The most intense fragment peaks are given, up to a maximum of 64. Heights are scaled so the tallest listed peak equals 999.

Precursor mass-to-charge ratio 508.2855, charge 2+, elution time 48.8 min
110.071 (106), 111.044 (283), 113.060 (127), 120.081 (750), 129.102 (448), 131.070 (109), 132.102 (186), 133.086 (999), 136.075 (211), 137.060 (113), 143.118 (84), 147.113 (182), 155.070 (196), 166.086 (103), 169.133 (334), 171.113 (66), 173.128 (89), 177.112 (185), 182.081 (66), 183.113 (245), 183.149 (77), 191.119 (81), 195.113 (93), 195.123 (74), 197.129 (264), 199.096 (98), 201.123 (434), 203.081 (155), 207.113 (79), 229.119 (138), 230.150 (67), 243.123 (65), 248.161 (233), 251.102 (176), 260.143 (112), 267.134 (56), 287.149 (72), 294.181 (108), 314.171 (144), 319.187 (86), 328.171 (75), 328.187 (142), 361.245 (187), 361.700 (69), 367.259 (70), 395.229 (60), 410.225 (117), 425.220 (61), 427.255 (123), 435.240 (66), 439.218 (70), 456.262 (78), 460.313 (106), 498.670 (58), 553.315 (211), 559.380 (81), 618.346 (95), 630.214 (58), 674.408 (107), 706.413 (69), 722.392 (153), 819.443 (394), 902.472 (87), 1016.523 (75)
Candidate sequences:
* VPPPVMKTF, probability 0.98
Mods: none; Theoretical neutral mass: 1014.5572 Da; Intensity explained: 28%; Cleavages seen: 5 of 8; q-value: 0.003; Taxon: Homo sapiens; Residues whose order the peaks leave open: V1-P2, P4-M6
Annotation: 120.081 imm(F), 166.086 y1, 169.133 a2, 197.129 b2, 267.134 y2, 294.181 b3, 328.171 int(PVM), 361.700 y6^2, 395.229 y3, 410.225 y7^2, 425.220 int(PPVM), 456.262 int(PVMK), 553.315 int(PPVMK), 722.392 y6, 819.443 y7

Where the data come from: Sample origin: Homo sapiens. Sample details: material: lung tumor tissue; clinical group: non-small cell lung carcinoma; extract: MHC class I immunoprecipitation (W6/32), eluted peptides. Undigested sample; no protease applied. The peptides were measured on orbitrap.